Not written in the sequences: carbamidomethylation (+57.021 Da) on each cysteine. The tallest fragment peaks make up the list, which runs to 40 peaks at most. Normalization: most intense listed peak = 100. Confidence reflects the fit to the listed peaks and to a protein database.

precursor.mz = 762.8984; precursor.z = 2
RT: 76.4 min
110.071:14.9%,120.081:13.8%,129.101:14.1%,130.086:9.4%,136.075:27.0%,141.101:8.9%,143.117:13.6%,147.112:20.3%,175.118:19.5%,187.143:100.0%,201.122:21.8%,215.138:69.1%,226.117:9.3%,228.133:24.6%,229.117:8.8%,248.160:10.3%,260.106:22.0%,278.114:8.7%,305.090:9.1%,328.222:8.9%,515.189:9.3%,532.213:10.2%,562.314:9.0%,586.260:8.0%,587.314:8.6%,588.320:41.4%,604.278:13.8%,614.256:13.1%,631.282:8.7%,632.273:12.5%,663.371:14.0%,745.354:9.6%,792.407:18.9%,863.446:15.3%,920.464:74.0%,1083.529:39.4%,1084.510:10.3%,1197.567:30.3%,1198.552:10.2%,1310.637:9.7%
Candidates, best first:
- TLLNYGAETNTVTK, 99%
Mods: none; Molecular formula: C66H109N17O24; Calculated monoisotopic mass: 1523.7831 Da; Precursor mass error: -0.6 ppm; Explained intensity: 65%; Backbone bonds with an ion: 10 of 13; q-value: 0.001; Cleavage: one end was not made by the enzyme
Peak assignments:
129.101	y1-H2O
130.086	y1-NH3
136.075	immonium Y
147.112	y1
187.143	a2
201.122	int TV
215.138	b2
228.133	int LN
248.160	y2
278.114	int NY
328.222	b3
562.314	y5
587.314	b5-H2O
663.371	y6
792.407	y7
863.446	y8
920.464	y9
1083.529	y10
1197.567	y11

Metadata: Derived from Mus musculus. The sample: genotype: wild type. The digest was prepared with trypsin. These are HCD spectra acquired on Q Exactive Plus.